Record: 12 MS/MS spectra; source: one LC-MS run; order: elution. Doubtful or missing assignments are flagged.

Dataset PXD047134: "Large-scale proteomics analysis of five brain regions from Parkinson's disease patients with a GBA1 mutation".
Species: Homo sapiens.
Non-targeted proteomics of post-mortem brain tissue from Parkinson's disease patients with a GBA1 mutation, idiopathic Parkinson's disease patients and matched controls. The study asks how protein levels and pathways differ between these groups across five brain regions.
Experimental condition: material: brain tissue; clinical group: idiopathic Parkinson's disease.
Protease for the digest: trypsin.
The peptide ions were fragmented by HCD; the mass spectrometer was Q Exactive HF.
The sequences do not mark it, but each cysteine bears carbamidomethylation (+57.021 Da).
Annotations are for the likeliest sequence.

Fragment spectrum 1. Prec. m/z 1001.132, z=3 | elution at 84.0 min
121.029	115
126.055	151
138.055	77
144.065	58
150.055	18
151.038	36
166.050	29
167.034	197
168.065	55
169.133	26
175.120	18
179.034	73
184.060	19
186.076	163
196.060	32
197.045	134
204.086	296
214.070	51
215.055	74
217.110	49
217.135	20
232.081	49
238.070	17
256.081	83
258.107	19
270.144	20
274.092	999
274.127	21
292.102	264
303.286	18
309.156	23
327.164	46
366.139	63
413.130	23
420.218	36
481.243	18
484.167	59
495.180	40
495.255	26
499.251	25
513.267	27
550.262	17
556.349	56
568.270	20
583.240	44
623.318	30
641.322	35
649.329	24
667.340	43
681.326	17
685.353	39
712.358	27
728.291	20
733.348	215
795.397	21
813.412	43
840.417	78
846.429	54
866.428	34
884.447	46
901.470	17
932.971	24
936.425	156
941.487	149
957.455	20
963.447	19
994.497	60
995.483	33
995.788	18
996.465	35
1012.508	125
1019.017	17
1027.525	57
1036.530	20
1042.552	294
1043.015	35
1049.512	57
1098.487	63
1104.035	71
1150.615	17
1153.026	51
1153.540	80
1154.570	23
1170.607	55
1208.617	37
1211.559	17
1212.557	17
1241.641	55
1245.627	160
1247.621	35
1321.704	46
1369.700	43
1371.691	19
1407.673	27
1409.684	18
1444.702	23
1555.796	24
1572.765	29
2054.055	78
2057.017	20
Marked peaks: 175.120 y1 | 420.218 y4 | 733.348 y7 | 846.429 y8 | 1042.552 y10 | 1170.607 y11 | 1241.641 y12 | 1369.700 y13 | 1555.796 y15 | 941.487 y19^2+ | 270.144 b3 | 499.251 b6 | 685.353 b8 | 813.412 b9 | 884.447 b10 | 1012.508 b11 | 1208.617 b13 | 1321.704 b14 | 513.267 y10-17^2+ | 932.971 y19-17^2+ | 481.243 b6-18 | 568.270 b7-18 | 667.340 b8-18 | 795.397 b9-18 | 866.428 b10-18 | 994.497 b11-18 | 995.483 b11-17 | 138.055 ox HexNAc fragment | 144.065 ox HexNAc fragment | 168.065 ox HexNAc-2H2O | 186.076 ox HexNAc-H2O | 204.086 ox HexNAc | 274.092 ox NeuAc-H2O | 292.102 ox NeuAc | 366.139 ox HexHexNAc | 1027.525 Y0^2+ | 2054.055 Y0 | 327.164 PAGT internal
Assignment: TAPAGTSVQAQPVLPTDSASR with O-linked sugar of composition HexNAc1Hex1NeuAc2 (+947.323 Da) (unlocalised), 0.90

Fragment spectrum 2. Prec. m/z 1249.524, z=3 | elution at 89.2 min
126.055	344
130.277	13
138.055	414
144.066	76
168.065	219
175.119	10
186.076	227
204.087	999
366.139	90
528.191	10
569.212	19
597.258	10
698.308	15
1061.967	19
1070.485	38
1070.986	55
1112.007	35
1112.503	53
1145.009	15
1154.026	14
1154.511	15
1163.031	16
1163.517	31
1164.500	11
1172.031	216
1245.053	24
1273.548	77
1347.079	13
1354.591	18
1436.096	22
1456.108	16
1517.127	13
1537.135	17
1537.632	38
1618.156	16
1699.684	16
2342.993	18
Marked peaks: no assignments
Assignment: none found

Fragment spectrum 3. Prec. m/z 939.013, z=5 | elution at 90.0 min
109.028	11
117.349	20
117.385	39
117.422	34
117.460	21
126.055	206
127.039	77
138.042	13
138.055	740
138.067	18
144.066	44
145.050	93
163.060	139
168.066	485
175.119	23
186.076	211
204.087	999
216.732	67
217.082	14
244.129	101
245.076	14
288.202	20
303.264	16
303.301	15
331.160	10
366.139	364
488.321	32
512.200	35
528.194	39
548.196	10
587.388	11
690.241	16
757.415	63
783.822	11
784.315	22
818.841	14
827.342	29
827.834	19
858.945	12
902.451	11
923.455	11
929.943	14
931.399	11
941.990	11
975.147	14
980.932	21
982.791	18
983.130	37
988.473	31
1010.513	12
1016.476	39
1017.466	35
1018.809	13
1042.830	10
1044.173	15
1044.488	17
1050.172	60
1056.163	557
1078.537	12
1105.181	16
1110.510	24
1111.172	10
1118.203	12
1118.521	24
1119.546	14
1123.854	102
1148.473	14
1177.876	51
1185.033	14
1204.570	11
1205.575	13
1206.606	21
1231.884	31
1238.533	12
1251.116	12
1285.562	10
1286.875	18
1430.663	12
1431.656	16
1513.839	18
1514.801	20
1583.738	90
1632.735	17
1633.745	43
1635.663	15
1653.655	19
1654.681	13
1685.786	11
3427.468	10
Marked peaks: 175.119 y1 | 288.202 y2 | 488.321 y4 | 587.388 y5 | 245.076 b2 | 1148.473 b10 | 783.822 b14^2+ | 1653.655 b15 | 827.342 b15^2+ | 980.932 b18^2+ | 1238.533 b23^2+ | 548.196 b5-18 | 1635.663 b15-18 | 217.082 a2 | 138.055 ox HexNAc fragment | 144.066 ox HexNAc fragment | 168.066 ox HexNAc-2H2O | 186.076 ox HexNAc-H2O | 204.087 ox HexNAc | 366.139 ox HexHexNAc | 512.200 ox HexHexNAcFuc | 528.194 ox Hex2HexNAc | 988.473 Y0^3+ | 1056.163 Y1^3+ | 1123.854 Y2^3+ | 1177.876 Y3^3+ | 1231.884 Y4^3+ | 1583.738 Y1^2+
Assignment: DEGTYTCALHHSGHSPPISSQN[+1727.6130]VTVLR, 0.90
PTMs: an N-glycan of composition HexNAc3Hex6Fuc1 on N22
Elemental formula: C191H304N42O92S
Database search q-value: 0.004

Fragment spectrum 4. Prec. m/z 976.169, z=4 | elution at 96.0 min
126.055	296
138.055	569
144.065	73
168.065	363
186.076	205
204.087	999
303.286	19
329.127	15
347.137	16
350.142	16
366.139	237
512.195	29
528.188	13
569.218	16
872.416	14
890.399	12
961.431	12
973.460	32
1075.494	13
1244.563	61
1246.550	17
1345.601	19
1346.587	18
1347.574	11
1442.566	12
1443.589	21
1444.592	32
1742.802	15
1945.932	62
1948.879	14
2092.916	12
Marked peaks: no assignments
Assignment: not identified

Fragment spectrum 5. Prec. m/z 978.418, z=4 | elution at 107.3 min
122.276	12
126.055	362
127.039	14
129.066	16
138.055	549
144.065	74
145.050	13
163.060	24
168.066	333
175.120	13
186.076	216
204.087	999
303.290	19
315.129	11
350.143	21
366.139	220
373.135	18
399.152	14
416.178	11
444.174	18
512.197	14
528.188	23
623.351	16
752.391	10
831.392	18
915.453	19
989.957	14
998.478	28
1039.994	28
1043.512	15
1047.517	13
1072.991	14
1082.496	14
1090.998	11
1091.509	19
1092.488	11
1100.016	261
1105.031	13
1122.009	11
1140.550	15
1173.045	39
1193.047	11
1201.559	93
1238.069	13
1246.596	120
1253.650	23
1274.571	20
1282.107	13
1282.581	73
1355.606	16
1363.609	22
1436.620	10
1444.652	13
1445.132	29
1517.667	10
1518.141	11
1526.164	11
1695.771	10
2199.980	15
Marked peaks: 175.120 y1 | 623.351 y5 | 752.391 y6 | 915.453 y7 | 1043.512 y8 | 1253.650 y10 | 138.055 ox HexNAc fragment | 144.065 ox HexNAc fragment | 168.066 ox HexNAc-2H2O | 186.076 ox HexNAc-H2O | 204.087 ox HexNAc | 366.139 ox HexHexNAc | 512.197 ox HexHexNAcFuc | 528.188 ox Hex2HexNAc | 998.478 Y0^2+ | 1100.016 Y1^2+ | 1173.045 Y1+Fuc^2+ | 1201.559 Y2^2+ | 1274.571 Y2+Fuc^2+ | 1282.581 Y3^2+ | 1363.609 Y4^2+
Assignment: HENTSSSPIQYEFSLTR with an N-glycan of about 1915 Da, composition not settled, 0.90

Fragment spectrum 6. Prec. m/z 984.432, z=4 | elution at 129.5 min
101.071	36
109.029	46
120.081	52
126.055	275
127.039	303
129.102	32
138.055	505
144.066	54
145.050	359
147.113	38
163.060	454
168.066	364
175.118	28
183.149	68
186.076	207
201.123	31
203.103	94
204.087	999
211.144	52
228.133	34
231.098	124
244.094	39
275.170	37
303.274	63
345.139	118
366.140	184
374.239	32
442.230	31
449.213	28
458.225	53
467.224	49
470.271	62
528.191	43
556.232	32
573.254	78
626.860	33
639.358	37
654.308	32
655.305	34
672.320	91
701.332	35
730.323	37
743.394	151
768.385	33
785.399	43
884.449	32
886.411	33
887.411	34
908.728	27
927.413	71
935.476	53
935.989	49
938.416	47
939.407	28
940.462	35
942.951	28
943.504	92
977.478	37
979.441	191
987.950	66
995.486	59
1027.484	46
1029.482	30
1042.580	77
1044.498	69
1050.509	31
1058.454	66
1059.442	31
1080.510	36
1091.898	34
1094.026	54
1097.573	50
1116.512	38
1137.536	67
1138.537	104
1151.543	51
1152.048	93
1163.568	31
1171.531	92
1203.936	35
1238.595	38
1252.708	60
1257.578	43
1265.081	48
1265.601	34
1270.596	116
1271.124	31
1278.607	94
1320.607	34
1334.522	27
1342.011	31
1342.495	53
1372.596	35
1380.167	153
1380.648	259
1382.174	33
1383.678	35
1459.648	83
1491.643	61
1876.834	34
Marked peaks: 147.113 y1 | 275.170 y2 | 374.239 y3 | 639.358 y5 | 940.462 y7 | 1027.484 y8 | 1257.578 y10 | 1372.596 y11 | 1459.648 y12 | 730.323 y12^2+ | 886.411 y15^2+ | 942.951 y16^2+ | 1163.568 y20^2+ | 231.098 b2 | 345.139 b3 | 458.225 b4 | 573.254 b5 | 672.320 b6 | 785.399 b7 | 1097.573 b10 | 129.102 y1-18 | 1138.537 y9-18 | 556.232 b5-17 | 654.308 b6-18 | 768.385 b7-17 | 1383.678 b13-17 | 203.103 a2 | 138.055 ox HexNAc fragment | 144.066 ox HexNAc fragment | 168.066 ox HexNAc-2H2O | 186.076 ox HexNAc-H2O | 204.087 ox HexNAc | 366.140 ox HexHexNAc | 528.191 ox Hex2HexNAc | 1278.607 Y0^2+ | 1380.167 Y1^2+ | 228.133 NL internal | 244.094 EN internal | 442.230 NLDV internal | 101.071 imm. Q
Assignment: TENLDVIVN[+1378.4757]VSDTESWDQHVQK, 0.90
PTMs: an N-glycan of composition HexNAc2Hex6 on N9
Elemental formula: C161H256N32O81
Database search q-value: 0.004

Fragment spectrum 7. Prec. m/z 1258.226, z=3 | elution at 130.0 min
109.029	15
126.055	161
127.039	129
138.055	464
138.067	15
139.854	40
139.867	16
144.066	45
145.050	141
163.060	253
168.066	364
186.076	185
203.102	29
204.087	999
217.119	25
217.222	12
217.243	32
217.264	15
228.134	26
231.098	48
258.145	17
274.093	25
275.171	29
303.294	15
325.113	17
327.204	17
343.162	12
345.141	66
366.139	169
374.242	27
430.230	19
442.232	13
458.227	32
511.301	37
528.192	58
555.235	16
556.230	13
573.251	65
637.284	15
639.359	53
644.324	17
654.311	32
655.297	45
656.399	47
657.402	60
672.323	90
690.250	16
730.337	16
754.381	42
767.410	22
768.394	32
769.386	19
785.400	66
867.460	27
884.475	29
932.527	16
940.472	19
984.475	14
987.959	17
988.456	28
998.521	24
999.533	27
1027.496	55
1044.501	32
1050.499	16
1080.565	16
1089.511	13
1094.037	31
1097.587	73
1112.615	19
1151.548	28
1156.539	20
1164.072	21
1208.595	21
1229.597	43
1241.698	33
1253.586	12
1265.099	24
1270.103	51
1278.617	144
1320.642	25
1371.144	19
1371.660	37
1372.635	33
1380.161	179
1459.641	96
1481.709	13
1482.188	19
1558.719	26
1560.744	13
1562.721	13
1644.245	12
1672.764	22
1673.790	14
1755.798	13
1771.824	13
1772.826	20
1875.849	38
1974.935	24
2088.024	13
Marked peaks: 275.171 y2 | 374.242 y3 | 511.301 y4 | 639.359 y5 | 754.381 y6 | 940.472 y7 | 1027.496 y8 | 1156.539 y9 | 1372.635 y11 | 1459.641 y12 | 730.337 y12^2+ | 1558.719 y13 | 1672.764 y14 | 1771.824 y15 | 231.098 b2 | 345.141 b3 | 458.227 b4 | 573.251 b5 | 672.323 b6 | 785.400 b7 | 884.475 b8 | 998.521 b9 | 1097.587 b10 | 258.145 y2-17 | 555.235 b5-18 | 556.230 b5-17 | 654.311 b6-18 | 655.297 b6-17 | 867.460 b8-17 | 1080.565 b10-17 | 203.102 a2 | 430.230 a4 | 644.324 a6 | 138.055 ox HexNAc fragment | 144.066 ox HexNAc fragment | 168.066 ox HexNAc-2H2O | 186.076 ox HexNAc-H2O | 204.087 ox HexNAc | 366.139 ox HexHexNAc | 528.192 ox Hex2HexNAc | 1278.617 Y0^2+ | 1380.161 Y1^2+ | 1481.709 Y2^2+ | 1562.721 Y3^2+ | 228.134 NL internal | 327.204 IVN internal | 343.162 NLD internal | 442.232 NLDV internal | 999.533 b9 isotope | 1772.826 y15 isotope
Assignment: TENLDVIVN[+1216.4229]VSDTESWDQHVQK, 0.90
PTMs: an N-glycan of composition HexNAc2Hex5 on N9
Elemental formula: C155H246N32O76
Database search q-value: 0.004

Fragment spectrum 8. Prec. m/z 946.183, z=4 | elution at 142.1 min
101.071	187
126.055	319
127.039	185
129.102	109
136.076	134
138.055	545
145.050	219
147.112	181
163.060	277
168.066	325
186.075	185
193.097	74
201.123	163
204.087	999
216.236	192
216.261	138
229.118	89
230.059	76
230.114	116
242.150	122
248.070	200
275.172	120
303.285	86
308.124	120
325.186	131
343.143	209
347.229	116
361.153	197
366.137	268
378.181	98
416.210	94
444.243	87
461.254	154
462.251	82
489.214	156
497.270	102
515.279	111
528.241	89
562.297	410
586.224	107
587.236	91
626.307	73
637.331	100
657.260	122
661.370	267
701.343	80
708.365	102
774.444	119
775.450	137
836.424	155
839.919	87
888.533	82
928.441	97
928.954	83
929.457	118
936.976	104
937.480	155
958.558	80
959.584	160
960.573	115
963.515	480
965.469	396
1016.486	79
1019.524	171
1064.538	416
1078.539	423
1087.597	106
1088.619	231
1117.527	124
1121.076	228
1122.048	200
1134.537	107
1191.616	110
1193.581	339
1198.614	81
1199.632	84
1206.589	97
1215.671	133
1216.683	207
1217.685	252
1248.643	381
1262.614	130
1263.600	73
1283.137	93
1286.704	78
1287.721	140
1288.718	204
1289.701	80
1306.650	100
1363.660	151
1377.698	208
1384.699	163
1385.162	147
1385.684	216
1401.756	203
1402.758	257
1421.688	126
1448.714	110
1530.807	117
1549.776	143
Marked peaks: no assignments
Assignment: no reliable match

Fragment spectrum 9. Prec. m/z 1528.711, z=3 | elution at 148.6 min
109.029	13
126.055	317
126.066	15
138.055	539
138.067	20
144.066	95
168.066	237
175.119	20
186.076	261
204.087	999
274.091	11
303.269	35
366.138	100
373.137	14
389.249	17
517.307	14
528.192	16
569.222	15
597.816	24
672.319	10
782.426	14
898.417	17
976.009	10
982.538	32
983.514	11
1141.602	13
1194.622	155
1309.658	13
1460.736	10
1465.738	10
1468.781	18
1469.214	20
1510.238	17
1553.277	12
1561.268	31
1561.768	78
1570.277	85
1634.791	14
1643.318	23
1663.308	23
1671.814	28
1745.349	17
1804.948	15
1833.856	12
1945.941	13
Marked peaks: 175.119 y1 | 389.249 y3 | 517.307 y4 | 782.426 y6 | 982.538 y8 | 1194.622 y10 | 597.816 y10^2+ | 1309.658 y11 | 373.137 b3 | 672.319 b6 | 1141.602 b11 | 898.417 b9-17 | 138.055 ox HexNAc fragment | 144.066 ox HexNAc fragment | 168.066 ox HexNAc-2H2O | 186.076 ox HexNAc-H2O | 204.087 ox HexNAc | 366.138 ox HexHexNAc | 528.192 ox Hex2HexNAc | 1570.277 Y1^2+ | 1643.318 Y1+Fuc^2+ | 1671.814 Y2^2+ | 1833.856 Y4^2+
Assignment: QEDLSVGSVLLTVN[+1647.6132]ATDPDSLQHQTIR, 0.90
PTMs: an N-glycan of composition HexNAc5Hex3Fuc1 on N14
Elemental formula: C188H311N41O90
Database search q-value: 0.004

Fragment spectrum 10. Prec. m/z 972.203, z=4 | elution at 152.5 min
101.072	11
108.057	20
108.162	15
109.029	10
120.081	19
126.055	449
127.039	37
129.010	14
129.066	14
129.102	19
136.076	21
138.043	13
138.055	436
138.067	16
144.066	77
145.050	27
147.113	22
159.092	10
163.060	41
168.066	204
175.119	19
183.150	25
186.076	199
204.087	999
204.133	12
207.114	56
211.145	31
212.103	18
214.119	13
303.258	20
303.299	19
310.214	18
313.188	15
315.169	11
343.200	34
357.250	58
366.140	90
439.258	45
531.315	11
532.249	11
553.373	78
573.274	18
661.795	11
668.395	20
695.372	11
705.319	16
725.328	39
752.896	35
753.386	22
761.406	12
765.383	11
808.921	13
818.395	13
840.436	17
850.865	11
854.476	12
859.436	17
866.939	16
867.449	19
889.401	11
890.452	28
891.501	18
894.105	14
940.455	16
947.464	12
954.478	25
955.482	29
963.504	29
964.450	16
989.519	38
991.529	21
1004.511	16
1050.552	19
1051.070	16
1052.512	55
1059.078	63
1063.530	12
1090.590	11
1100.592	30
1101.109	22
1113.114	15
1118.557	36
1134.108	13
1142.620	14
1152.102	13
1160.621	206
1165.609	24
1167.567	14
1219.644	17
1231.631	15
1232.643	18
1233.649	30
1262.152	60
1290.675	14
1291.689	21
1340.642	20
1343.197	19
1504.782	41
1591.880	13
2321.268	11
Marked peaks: 147.113 y1 | 357.250 y3 | 553.373 y5 | 668.395 y6 | 854.476 y7 | 991.529 y8 | 1090.590 y9 | 1219.644 y10 | 1290.675 y11 | 214.119 b2 | 313.188 b3 | 129.102 y1-18 | 138.055 ox HexNAc fragment | 144.066 ox HexNAc fragment | 168.066 ox HexNAc-2H2O | 186.076 ox HexNAc-H2O | 204.087 ox HexNAc | 366.140 ox HexHexNAc | 890.452 Y2+Fuc^3+ | 1059.078 Y0^2+ | 1160.621 Y1^2+ | 1233.649 Y1+Fuc^2+ | 1262.152 Y2^2+ | 1343.197 Y3^2+ | 183.150 PL-28 internal | 211.145 PL internal | 310.214 VPL internal | 159.092 imm. W | 1291.689 y11 isotope
Assignment: VNVVN[+1768.6395]STLAEVHWDPVPLK, 0.90
PTMs: an N-glycan of composition HexNAc4Hex5Fuc1 on N5
Elemental formula: C165H265N29O77
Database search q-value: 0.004

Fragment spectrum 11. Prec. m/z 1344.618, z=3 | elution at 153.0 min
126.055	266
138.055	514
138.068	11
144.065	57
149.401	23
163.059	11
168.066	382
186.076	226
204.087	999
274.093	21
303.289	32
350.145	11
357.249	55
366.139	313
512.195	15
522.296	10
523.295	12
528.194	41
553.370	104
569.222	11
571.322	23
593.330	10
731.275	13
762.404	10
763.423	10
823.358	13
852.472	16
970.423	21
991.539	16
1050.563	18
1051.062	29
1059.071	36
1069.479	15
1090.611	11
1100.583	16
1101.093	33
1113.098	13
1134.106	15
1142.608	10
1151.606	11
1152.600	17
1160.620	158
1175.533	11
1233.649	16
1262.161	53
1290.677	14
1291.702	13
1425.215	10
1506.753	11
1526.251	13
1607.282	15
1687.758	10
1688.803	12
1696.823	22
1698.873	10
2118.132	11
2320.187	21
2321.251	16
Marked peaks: 357.249 y3 | 553.370 y5 | 991.539 y8 | 1090.611 y9 | 1290.677 y11 | 138.055 ox HexNAc fragment | 144.065 ox HexNAc fragment | 168.066 ox HexNAc-2H2O | 186.076 ox HexNAc-H2O | 204.087 ox HexNAc | 366.139 ox HexHexNAc | 512.195 ox HexHexNAcFuc | 528.194 ox Hex2HexNAc | 1059.071 Y0^2+ | 1160.620 Y1^2+ | 1233.649 Y1+Fuc^2+ | 1262.161 Y2^2+ | 2320.187 Y1
Assignment: VNVVNSTLAEVHWDPVPLK with an N-glycan of about 1915 Da, composition not settled, 0.90

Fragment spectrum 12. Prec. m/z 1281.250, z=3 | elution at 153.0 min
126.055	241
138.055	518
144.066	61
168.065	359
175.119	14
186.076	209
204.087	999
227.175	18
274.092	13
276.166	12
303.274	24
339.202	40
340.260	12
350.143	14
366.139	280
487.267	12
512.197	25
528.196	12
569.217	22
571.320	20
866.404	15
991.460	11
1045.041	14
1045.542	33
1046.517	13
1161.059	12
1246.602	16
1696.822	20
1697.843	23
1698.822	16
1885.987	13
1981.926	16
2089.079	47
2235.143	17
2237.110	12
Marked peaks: 175.119 y1 | 276.166 y2 | 227.175 b2 | 340.260 b3 | 138.055 ox HexNAc fragment | 144.066 ox HexNAc fragment | 168.065 ox HexNAc-2H2O | 186.076 ox HexNAc-H2O | 204.087 ox HexNAc | 366.139 ox HexHexNAc | 512.197 ox HexHexNAcFuc | 528.196 ox Hex2HexNAc | 1045.041 Y1^2+ | 1885.987 Y0 | 2089.079 Y1 | 2235.143 Y1+Fuc | 1045.542 Y1^2+ isotope
Assignment: ILIWEDGSLEINNITR, glycosylated (about 1956 Da of glycan, composition uncertain), 0.90